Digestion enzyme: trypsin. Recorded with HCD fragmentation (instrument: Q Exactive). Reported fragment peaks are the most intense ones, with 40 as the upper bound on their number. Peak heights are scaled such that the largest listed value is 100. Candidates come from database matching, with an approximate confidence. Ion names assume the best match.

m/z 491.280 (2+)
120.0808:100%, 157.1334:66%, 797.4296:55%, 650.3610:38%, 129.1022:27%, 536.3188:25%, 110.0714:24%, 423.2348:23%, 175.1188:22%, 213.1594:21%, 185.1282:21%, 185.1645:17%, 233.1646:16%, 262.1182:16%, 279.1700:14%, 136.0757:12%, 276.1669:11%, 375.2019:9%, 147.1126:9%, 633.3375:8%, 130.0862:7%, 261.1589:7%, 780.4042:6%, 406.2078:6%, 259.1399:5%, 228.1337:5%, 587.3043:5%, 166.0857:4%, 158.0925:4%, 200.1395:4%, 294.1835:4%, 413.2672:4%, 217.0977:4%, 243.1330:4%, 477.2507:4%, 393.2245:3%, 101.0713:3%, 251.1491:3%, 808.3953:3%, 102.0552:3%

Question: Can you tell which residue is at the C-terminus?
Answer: R, that is, arginine.

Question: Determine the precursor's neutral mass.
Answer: Applying (m/z − 1.00728) × 2 yields 980.545 Da.

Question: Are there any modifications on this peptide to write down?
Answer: No, there is none to report.

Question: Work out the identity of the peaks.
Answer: [(175.12, "y(1)"), (276.17, "y(2)"), (423.23, "y(3)"), (536.32, "y(4)"), (650.36, "y(5)"), (797.43, "y(6)"), (185.13, "b(2)"), (158.09, "y(1)-NH3"), (259.14, "y(2)-NH3"), (406.21, "y(3)-NH3"), (633.34, "y(5)-NH3"), (780.40, "y(6)-NH3"), (157.13, "a(2)"), (200.14, "int NL-CO"), (228.13, "int NL"), (233.16, "int LF-CO"), (261.16, "int LF"), (262.12, "int FN"), (375.20, "int LFN"), (120.08, "F immonium")]

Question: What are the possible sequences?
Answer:
1. ALFNLFTR, firm, 99%

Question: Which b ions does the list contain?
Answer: b2.

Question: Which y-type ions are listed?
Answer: y1, y2, y3, y4, y5 and y6.